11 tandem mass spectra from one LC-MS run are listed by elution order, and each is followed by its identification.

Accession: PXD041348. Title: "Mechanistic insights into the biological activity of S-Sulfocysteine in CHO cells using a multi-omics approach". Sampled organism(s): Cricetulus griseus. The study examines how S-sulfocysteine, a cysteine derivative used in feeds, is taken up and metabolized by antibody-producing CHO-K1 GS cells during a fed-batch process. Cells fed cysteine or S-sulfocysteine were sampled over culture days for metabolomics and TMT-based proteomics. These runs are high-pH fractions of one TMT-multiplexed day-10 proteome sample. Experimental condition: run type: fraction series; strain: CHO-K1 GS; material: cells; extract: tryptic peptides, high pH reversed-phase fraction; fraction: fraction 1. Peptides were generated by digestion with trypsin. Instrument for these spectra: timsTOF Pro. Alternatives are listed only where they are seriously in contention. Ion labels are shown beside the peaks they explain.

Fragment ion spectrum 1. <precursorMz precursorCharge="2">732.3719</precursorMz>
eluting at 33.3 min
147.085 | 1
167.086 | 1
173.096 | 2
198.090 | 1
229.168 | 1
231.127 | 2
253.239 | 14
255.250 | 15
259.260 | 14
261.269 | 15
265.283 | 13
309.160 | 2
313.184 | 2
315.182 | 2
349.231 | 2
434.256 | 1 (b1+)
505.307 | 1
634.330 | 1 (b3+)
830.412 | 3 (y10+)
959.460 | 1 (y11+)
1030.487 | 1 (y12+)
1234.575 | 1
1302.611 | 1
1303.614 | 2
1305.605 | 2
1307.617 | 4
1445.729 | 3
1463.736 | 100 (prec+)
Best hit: (+304.21)-EAEAGASAGGPSR [0.90]
Modified residues: a TMTpro tag on the N-terminus
Molecular formula: C53[13C]7H99N17[15N]2O23
Precursor error: -3.0 ppm
Species: Cricetulus griseus
Observed mass: 1462.729 Da

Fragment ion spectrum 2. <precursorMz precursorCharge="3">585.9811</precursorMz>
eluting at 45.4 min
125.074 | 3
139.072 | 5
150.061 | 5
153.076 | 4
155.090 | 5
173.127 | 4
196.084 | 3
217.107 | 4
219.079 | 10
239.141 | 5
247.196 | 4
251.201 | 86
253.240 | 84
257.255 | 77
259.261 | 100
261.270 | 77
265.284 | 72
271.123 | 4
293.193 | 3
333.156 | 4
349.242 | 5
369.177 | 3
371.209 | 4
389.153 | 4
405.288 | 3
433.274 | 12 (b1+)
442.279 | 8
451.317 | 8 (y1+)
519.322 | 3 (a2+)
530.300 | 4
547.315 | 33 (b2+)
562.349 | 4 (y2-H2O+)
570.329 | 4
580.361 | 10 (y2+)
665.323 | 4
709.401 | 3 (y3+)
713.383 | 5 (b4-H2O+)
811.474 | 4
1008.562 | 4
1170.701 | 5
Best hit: (+304.21)-QNPSTTNEEK(+304.21) [0.90]
Modified residues: a TMTpro tag on the N-terminus and a TMTpro tag on K10
Molecular formula: C61[13C]14H124N16[15N]4O27
Precursor error: -4.6 ppm
Observed mass: 1754.921 Da

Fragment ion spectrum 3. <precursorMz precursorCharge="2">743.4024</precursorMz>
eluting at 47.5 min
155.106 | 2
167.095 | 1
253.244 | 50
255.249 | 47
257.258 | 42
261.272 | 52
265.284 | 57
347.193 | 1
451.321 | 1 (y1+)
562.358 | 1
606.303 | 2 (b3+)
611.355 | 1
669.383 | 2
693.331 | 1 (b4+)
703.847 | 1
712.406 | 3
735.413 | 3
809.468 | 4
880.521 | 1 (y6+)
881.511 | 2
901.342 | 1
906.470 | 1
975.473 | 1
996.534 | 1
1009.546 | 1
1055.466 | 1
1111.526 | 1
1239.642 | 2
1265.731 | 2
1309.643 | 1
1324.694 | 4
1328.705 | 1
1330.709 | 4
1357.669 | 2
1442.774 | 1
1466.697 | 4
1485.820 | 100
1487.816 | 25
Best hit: (+304.21)-ADDSPSGTK(+304.21) [0.90]
Modified residues: a TMTpro tag on the N-terminus and a TMTpro tag on K9
Molecular formula: C50[13C]14H106N12[15N]4O23
Precursor error: -4.4 ppm
Observed mass: 1484.790 Da

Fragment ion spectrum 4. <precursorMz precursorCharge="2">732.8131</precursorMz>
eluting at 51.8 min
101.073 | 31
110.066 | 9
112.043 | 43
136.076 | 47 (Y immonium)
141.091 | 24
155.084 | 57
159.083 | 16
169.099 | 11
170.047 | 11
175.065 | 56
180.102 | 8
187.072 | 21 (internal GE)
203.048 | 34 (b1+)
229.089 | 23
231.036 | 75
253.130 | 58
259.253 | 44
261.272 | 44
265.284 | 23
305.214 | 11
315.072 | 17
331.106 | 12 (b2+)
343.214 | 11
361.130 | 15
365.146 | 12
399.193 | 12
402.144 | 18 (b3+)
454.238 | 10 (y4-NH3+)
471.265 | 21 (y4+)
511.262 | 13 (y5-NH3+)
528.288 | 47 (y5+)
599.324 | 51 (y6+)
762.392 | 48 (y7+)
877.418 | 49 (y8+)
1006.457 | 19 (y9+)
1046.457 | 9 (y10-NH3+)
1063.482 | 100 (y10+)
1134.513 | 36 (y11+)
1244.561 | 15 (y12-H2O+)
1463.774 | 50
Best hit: (+42.01)-C(+57.02)QAGEDYAGPAQR [0.99]
Modified residues: acetylation on the N-terminus and carbamidomethylation on C1
Molecular formula: C59H89N19O23S
Precursor error: +1.2 ppm
Species: Cricetulus griseus
Observed mass: 1463.612 Da

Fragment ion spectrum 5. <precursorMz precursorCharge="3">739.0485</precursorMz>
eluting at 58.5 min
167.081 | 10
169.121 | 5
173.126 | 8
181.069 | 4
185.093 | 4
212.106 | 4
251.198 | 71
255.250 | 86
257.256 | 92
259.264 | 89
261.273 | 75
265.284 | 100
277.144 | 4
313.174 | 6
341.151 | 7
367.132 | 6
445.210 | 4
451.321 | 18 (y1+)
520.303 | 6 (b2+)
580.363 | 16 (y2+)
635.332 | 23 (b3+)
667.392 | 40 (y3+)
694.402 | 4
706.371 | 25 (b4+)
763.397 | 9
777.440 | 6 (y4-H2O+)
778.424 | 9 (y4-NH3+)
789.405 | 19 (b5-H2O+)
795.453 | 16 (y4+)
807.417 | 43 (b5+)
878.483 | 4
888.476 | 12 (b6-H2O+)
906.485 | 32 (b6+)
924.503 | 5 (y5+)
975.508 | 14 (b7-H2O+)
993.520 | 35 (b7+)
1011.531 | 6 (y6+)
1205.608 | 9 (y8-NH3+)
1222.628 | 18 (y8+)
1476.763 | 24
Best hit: (+304.21)-SQDATVSPNSEQSEK(+304.21) [0.99]
Modified residues: a TMTpro tag on the N-terminus and a TMTpro tag on K15
Molecular formula: C79[13C]14H153N21[15N]4O36
Precursor error: -1.1 ppm
Species: Cricetulus griseus
Observed mass: 2214.124 Da

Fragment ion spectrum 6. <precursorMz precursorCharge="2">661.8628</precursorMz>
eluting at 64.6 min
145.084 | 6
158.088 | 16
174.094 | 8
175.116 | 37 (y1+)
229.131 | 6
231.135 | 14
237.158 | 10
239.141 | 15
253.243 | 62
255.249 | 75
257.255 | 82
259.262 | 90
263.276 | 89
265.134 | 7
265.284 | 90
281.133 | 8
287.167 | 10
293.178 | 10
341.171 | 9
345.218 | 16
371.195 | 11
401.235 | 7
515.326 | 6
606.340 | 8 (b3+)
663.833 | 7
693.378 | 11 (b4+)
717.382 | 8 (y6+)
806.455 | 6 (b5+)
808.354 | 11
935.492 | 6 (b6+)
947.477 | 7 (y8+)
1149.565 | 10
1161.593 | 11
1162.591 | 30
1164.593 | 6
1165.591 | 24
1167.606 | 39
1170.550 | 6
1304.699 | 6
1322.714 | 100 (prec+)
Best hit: (+304.21)-ATESLENVR [0.90]
Modified residues: a TMTpro tag on the N-terminus
Molecular formula: C49[13C]7H96N14[15N]2O20
Precursor error: -3.9 ppm
Observed mass: 1321.711 Da

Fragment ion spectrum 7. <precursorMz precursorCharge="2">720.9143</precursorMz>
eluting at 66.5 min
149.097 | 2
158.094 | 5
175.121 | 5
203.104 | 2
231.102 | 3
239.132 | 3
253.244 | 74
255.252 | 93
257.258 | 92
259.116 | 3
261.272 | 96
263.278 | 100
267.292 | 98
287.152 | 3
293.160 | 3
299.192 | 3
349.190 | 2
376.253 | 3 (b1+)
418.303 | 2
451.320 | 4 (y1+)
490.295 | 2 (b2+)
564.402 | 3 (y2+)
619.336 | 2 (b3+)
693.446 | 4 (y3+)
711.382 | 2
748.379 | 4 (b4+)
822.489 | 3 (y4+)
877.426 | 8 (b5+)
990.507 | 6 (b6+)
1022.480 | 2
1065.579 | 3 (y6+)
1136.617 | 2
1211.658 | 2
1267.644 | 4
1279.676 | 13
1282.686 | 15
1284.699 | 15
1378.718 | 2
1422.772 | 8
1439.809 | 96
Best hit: (+304.21)-ANEEELK(+304.21) [0.90]
Modified residues: a TMTpro tag on the N-terminus and a TMTpro tag on K7
Molecular formula: C50[13C]14H107N11[15N]4O21
Precursor error: +1.6 ppm
Species: Cricetulus griseus
Observed mass: 1439.814 Da

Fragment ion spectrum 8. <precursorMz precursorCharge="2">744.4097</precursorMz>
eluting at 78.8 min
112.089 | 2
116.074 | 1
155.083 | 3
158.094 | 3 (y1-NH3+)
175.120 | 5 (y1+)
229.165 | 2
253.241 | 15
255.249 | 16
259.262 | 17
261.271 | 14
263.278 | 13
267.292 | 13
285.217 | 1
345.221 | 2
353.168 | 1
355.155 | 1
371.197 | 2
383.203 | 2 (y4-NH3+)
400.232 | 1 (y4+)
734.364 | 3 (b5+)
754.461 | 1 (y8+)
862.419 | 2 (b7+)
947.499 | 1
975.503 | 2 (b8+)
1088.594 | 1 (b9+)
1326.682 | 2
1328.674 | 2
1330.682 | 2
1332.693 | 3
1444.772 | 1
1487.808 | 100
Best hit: (+304.21)-EGGGEAGLLPGAR [0.90]
Modified residues: a TMTpro tag on the N-terminus
Molecular formula: C57[13C]7H107N17[15N]2O21
Precursor error: -1.1 ppm
Species: Cricetulus griseus
Observed mass: 1486.805 Da

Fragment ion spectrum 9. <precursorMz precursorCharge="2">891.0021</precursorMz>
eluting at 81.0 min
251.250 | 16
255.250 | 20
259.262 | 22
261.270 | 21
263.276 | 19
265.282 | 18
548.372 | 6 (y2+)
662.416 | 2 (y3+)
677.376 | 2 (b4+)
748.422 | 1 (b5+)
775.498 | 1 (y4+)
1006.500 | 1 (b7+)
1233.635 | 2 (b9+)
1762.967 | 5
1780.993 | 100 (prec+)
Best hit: (+304.21)-EAATAEELNPK(+304.21) [0.90]
Modified residues: a TMTpro tag on the N-terminus and a TMTpro tag on K11
Molecular formula: C65[13C]14H131N15[15N]4O26
Precursor error: +1.8 ppm
Observed mass: 1779.990 Da

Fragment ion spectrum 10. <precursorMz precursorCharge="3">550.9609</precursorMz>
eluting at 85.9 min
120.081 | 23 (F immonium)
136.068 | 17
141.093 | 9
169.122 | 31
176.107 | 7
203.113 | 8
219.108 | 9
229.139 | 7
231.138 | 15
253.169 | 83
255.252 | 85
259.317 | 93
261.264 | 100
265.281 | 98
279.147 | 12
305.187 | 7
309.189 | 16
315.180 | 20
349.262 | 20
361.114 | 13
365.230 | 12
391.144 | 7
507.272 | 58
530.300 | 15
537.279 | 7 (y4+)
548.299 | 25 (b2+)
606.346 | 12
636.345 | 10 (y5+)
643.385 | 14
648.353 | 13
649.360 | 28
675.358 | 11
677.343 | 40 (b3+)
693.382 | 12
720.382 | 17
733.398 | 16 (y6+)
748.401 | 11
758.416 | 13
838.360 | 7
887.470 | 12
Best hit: (+304.21)-ENEAVAPVFTNR [0.90]
Modified residues: a TMTpro tag on the N-terminus
Molecular formula: C66[13C]7H116N18[15N]2O23
Precursor error: -5.4 ppm
Observed mass: 1649.861 Da

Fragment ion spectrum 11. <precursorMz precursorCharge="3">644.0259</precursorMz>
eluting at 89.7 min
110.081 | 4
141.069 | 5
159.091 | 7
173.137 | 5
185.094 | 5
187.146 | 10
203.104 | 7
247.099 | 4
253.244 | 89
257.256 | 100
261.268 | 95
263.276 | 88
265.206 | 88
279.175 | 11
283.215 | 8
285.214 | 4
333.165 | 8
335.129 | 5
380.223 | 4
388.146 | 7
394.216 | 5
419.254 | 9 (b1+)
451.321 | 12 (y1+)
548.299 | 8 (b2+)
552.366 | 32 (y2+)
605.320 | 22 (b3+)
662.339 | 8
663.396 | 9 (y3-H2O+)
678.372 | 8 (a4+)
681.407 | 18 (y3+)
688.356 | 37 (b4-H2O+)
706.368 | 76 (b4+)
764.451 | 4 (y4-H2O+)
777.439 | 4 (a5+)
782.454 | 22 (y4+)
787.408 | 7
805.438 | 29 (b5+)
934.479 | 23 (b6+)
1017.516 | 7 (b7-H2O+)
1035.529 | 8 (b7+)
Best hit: (+304.21)-NEGTVETLTETK(+304.21) [0.99]
Modified residues: a TMTpro tag on the N-terminus and a TMTpro tag on K12
Molecular formula: C70[13C]14H142N16[15N]4O30
Precursor error: +0.4 ppm
Species: Cricetulus griseus
Observed mass: 1929.056 Da